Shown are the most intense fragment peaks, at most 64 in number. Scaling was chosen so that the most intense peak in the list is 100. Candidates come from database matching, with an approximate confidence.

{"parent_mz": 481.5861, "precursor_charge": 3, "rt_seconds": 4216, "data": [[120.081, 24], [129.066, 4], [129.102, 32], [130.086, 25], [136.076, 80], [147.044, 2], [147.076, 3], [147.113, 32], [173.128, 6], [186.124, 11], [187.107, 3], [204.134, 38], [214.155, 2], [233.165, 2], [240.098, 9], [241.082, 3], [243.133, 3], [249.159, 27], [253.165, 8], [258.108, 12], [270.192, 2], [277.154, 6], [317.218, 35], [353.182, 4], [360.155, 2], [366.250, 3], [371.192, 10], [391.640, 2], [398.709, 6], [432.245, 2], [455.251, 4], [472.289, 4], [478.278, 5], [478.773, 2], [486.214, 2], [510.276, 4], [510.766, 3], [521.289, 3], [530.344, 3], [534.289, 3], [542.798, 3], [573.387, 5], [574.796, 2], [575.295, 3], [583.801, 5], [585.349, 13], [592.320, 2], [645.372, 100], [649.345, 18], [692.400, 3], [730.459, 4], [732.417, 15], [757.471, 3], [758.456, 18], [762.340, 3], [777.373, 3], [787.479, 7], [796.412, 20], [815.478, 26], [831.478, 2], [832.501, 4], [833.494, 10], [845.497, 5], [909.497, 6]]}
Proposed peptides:
* YLEQIFGAARM(ox)K (prob. 0.99)
Molecular formula: C65H103N17O18S; Theoretical neutral mass: 1441.7388 Da; Cleavages seen: 7 of 11; Species: Trichoplusia ni; Observed mass: 1441.736 Da; Order taken from the database: Y1-L2, E3-Q4, A9-M11
Peak assignments: 147.113 y1 +K; 521.289 y4 +ARM(ox); 592.320 y5 +A; 649.345 y6 +G; 796.412 y7 +F; 398.709 y7 2+; 909.497 y8 +I; 455.251 y8 2+; 583.801 y10 2+ +EQ; 277.154 b2 +YL; 129.102 y1-H2O; 130.086 y1-NH3; 575.295 y5-NH3; 585.349 y6-CH4SO; 732.417 y7-CH4SO; 845.497 y8-CH4SO; 510.766 y9-NH3 2+; 574.796 y10-H2O 2+; 777.373 b6-NH3; 249.159 a2; 353.182 internal LEQ-H2O; 371.192 internal LEQ; 120.081 Imm-F; 136.076 Imm-Y

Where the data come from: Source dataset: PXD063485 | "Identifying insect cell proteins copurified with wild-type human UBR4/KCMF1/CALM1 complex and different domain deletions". The biological material was derived from Trichoplusia ni. Recorded for this sample: strain: High Five cells; material: purified recombinant human UBR4/KCMF1/CALM1 complex with copurified insect proteins; extract: HisTrap affinity and size-exclusion purification. The proteins underwent trypsin digestion. Instrument: Orbitrap Exploris 480; fragmentation: HCD.